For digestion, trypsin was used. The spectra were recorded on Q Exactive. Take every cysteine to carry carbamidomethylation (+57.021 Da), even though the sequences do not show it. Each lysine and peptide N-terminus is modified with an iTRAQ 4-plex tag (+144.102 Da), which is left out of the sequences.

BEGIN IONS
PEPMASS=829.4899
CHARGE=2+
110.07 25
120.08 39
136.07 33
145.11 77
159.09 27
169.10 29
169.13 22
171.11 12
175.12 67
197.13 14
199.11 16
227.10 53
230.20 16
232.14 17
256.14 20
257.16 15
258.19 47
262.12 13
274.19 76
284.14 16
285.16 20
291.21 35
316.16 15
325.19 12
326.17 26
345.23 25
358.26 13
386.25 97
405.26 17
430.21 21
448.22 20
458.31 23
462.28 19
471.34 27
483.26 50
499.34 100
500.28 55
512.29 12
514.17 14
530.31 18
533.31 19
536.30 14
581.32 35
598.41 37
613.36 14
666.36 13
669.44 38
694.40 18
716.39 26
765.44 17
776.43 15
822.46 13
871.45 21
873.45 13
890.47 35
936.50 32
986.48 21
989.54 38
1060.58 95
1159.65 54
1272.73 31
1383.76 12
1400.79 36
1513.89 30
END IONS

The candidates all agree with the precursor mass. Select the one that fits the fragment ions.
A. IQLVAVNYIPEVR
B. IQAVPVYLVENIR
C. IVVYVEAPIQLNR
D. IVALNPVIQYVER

Option A. Series b and y, matched ions: 16 for A, 5 for B, 4 for C and 3 for D.

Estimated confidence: 99%
Peak annotations: y1 = 175.12; y2 = 274.19; y4 = 500.28; y5 = 613.36; y6 = 776.43; y7 = 890.47; y8 = 989.54; y9 = 1060.58; y10 = 1159.65; y11 = 1272.73; y12 = 1400.79; b1 = 258.19; b2 = 386.25; b3 = 499.34; b4 = 598.41; b5 = 669.44; y2-NH3 = 257.16; y4-NH3 = 483.26; y7-NH3 = 873.45; y12-NH3 = 1383.76; a1 = 230.20; a2 = 358.26; a3 = 471.34; int. VA = 171.11; int. PE-CO = 199.11; int. PE = 227.10; int. AVN = 285.16; int. PEV = 326.17; int. AVNY = 448.22; immonium Y = 136.07; intact tag = 145.11